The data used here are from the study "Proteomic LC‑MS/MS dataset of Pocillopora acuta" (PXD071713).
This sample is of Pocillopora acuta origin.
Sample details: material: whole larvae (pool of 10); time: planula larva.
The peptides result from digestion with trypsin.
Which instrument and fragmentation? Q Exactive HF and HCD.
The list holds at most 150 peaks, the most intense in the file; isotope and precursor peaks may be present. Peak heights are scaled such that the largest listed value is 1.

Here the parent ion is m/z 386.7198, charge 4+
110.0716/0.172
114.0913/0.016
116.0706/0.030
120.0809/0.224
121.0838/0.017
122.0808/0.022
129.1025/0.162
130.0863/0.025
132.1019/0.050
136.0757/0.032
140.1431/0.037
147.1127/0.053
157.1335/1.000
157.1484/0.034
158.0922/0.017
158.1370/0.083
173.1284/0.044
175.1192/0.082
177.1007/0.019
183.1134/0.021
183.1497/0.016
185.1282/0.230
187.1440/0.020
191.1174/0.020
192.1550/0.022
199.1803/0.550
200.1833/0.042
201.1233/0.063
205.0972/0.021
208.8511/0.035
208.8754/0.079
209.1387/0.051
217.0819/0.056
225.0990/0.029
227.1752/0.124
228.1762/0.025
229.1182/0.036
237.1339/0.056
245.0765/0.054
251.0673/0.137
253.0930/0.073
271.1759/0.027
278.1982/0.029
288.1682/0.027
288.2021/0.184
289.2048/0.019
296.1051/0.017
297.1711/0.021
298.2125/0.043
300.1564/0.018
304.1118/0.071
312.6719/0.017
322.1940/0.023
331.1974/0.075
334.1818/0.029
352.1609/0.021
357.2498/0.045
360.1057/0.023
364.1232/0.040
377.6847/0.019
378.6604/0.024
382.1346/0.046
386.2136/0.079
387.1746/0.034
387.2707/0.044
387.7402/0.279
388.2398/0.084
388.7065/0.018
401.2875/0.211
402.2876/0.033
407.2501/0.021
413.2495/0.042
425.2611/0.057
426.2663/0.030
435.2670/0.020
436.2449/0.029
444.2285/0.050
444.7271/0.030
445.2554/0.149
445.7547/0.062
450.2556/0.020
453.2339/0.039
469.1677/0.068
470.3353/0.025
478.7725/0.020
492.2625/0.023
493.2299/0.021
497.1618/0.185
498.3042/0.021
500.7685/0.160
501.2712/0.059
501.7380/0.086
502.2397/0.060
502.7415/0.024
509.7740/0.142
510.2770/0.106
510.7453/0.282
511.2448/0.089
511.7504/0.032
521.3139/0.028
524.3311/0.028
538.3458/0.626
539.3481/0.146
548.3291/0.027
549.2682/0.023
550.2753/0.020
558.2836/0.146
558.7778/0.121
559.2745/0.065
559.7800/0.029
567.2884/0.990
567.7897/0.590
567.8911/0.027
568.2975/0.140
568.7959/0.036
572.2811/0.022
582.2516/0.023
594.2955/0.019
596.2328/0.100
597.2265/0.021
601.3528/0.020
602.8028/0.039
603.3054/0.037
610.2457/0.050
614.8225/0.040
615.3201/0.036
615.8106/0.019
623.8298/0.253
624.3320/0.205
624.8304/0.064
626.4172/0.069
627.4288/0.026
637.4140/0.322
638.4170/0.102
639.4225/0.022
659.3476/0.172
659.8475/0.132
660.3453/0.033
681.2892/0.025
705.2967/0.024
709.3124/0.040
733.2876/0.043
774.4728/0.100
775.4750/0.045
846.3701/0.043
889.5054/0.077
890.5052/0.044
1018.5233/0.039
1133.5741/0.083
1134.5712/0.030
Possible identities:
1. LLAIDEDHVHLRL - near certain, 99%
Formula: C69H114N20O20; Precursor error: -1.1 ppm; Precursor neutral mass: 1542.850 Da; Termini: one end was not made by the enzyme; Order not shown by the fragments: none
Ion assignments:
y1 132.1019
y2 288.2021
y3 401.2875
y4 538.3458
y5 637.4140
y6 774.4728
y7 889.5054
y7^2+ 445.2554
y7^3+ 297.1711
y8^2+ 509.7740
y9 1133.5741
y9^2+ 567.2884
y10^2+ 623.8298
y11^2+ 659.3476
b2 227.1752
b3 298.2125
y1-H2O 114.0913
y2-NH3 271.1759
y4-NH3 521.3139
y7-H2O^2+ 436.2449
y8-H2O^2+ 500.7685
y9-H2O^2+ 558.2836
y9-NH3^2+ 558.7778
y10-H2O^2+ 614.8225
a2 199.1803
internal-LA-CO 157.1335
internal-LA 185.1282
internal-ID-CO 201.1233
internal-HV-CO 209.1387
internal-DE-CO 217.0819
internal-DH-CO 225.0990
internal-ID 229.1182
internal-HV 237.1339
internal-DE 245.0765
internal-DH 253.0930
internal-AID 300.1564
internal-DHV 352.1609
internal-DED 360.1057
internal-EDH-H2O 364.1232
internal-EDH 382.1346
internal-HLR 407.2501
internal-DEDH 497.1618
immonium H 110.0716
internal-LA-CO iso1 158.1370
a2 iso1 200.1833
b2 iso1 228.1762
y2 iso1 289.2048
y3 iso1 402.2876
y7^2+ iso1 445.7547
y8-H2O^2+ iso1 501.2712
y8^2+ iso1 510.2770
y4 iso1 539.3481
y9-NH3^2+ iso1 559.2745
y9-NH3^2+ iso2 559.7800
y9^2+ iso1 567.7897
y10-H2O^2+ iso1 615.3201
y10^2+ iso1 624.3320
y10^2+ iso2 624.8304
y5 iso1 638.4170
y5 iso2 639.4225
y11^2+ iso1 659.8475
y11^2+ iso2 660.3453
y6 iso1 775.4750
y7 iso1 890.5052
y9 iso1 1134.5712